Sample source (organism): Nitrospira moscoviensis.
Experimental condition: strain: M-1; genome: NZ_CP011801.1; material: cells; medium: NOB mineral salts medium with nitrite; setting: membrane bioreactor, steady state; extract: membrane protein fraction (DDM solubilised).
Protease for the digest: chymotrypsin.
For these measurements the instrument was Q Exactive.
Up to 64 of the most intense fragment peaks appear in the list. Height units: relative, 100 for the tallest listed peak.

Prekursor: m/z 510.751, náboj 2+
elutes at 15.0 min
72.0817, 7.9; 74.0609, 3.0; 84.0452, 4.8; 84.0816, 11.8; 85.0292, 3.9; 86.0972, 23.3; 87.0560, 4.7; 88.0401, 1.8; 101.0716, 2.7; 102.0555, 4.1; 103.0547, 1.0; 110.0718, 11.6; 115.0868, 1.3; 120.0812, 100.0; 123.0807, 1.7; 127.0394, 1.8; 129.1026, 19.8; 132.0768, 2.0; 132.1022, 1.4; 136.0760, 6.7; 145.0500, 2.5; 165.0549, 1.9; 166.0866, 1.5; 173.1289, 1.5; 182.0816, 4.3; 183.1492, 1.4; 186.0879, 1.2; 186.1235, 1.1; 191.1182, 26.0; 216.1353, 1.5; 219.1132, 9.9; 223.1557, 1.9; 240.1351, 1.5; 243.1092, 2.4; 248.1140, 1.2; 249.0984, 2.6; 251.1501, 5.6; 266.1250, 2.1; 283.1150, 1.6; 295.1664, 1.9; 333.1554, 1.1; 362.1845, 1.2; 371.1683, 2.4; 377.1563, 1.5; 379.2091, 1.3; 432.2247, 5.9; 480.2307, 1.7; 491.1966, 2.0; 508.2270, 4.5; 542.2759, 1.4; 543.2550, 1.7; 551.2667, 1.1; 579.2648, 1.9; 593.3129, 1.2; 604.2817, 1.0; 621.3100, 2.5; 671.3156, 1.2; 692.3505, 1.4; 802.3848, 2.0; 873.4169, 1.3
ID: FANQQHLY
ID confidence: 99%
Modified residues: none
Intensity explained: 71%
Backbone bonds with an ion: 6 of 7
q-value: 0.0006
From protein: Cytochrome ubiquinol oxidase subunit I (NITMOv2_3643, A0A0K2GGF2)
Residues: 90-97
Protein's organism: Nitrospira moscoviensis
Assignments:
182.0816,y1
295.1664,y2
432.2247,y3
802.3848,y6
873.4169,y7
219.1132,b2
333.1554,b3
542.2759,y4-H2O
543.2550,y4-NH3
671.3156,y5-NH3
191.1182,a2
186.0879,AN internal
223.1557,HL-CO internal
243.1092,NQ internal
251.1501,HL internal
266.1250,QH internal
371.1683,NQQ internal
379.2091,QHL internal
508.2270,NQQH internal
84.0452,Imm-Q-NH3
86.0972,Imm-L/I
87.0560,Imm-N
101.0716,Imm-Q
110.0718,Imm-H
120.0812,Imm-F
136.0760,Imm-Y